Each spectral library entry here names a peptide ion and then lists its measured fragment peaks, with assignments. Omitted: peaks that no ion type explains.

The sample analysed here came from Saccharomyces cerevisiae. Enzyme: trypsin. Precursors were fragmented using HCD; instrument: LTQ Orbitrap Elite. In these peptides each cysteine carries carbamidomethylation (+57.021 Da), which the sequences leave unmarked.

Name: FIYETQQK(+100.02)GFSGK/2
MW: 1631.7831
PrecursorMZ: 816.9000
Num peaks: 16
136.076 95 imm(Y)
204.136 149 y2
233.165 999 a2
261.160 596 b2
291.168 289 y3
293.114 240 int. YE
495.257 428 y5
678.322 254 y11-NH3²⁺
686.830 245 y11²⁺
723.374 235 y6
851.433 210 y7
962.468 177 y8-NH3
979.494 319 y8
1080.520 379 y9
1209.582 437 y10
1372.644 981 y11
Probability: 99%

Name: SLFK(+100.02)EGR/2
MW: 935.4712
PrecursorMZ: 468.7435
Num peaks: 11
120.081 124 imm(F)
173.129 509 a2
175.117 44 y1
201.123 265 b2
232.140 96 y2
295.150 27 y4²⁺
361.183 183 y3
368.685 347 y5²⁺
425.229 83 y6²⁺
589.295 338 y4
736.363 999 y5
Probability: 99%

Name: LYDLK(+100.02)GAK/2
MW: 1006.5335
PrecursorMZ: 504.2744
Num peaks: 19
136.076 170 imm(Y)
147.113 15 y1
201.123 12 y2-NH3
249.160 575 a2
275.172 97 y3
277.155 155 b2
279.098 11 int. YD
392.182 86 b3
438.727 10 y7-H2O²⁺
447.733 47 y7²⁺
457.229 12 int. DLK(+100.02)
495.270 21 parent-H2O²⁺
514.252 12 int. DLK(+100.02)G
616.368 136 y5
620.292 19 int. YDLK(+100.02)
713.384 17 y6-H2O
731.394 999 y6
733.380 10 b5
894.458 575 y7
Probability: 99%